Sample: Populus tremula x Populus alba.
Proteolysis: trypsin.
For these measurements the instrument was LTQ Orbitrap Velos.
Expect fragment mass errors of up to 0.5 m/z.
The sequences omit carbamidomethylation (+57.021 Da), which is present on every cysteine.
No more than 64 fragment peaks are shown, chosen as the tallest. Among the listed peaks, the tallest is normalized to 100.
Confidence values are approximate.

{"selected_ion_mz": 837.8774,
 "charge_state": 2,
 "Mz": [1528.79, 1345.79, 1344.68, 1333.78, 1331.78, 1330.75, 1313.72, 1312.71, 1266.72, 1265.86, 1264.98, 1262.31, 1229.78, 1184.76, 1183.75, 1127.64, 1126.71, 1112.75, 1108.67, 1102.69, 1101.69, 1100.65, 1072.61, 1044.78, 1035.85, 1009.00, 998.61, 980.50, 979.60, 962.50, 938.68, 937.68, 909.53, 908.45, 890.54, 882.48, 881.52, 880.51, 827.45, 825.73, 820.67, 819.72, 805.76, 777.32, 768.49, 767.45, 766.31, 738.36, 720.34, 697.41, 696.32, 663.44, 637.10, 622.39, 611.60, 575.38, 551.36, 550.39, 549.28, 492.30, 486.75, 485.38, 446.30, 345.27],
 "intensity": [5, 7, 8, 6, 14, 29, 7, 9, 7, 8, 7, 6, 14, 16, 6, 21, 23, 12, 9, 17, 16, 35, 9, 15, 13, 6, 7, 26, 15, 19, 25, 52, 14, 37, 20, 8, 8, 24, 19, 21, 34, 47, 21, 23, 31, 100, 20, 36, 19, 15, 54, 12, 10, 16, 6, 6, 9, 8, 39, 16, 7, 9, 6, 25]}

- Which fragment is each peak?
  m/z 345.27: y(3)
m/z 446.30: b(4)
m/z 492.30: y(4)
m/z 549.28: y(5)
m/z 550.39: y(5) 13C
m/z 575.38: b(5)
m/z 696.32: y(6)
m/z 697.41: y(6) 13C
m/z 720.34: b(6)-H2O
m/z 738.36: b(6)
m/z 767.45: y(7)
m/z 768.49: y(7) 13C
m/z 777.32: b(7)-H2O
m/z 880.51: y(8)
m/z 881.52: y(8) 13C
m/z 908.45: b(8)
m/z 909.53: b(8) 13C
m/z 937.68: y(9)
m/z 938.68: y(9) 13C
m/z 979.60: b(9)
m/z 1100.65: y(10)
m/z 1101.69: y(10) 13C
m/z 1183.75: b(11)
m/z 1229.78: y(11)
m/z 1330.75: b(12)
m/z 1331.78: b(12) 13C
m/z 1344.68: y(12)
m/z 1345.79: y(12) 13C
m/z 1528.79: b(14)

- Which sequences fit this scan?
  * SGWDEYGIAFGM(ox)PTK: near certain

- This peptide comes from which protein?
  Rhamnogalacturonase A/B/Epimerase-like pectate lyase domain-containing protein (POPTR_003G131700, A0A3N7EWV9, Populus trichocarpa), residues 305 to 319 (not unique: other genes encoding it, 7).

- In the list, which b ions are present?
  b4, b5, b6, b8, b9, b11, b12 and b14.

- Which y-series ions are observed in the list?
  y3, y4, y5, y6, y7, y8, y9, y10, y11 and y12.

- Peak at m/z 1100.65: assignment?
  The signal at m/z 1100.65 corresponds to y(10), namely the last 10 residues (YGIAFGMPTK), charge 1+.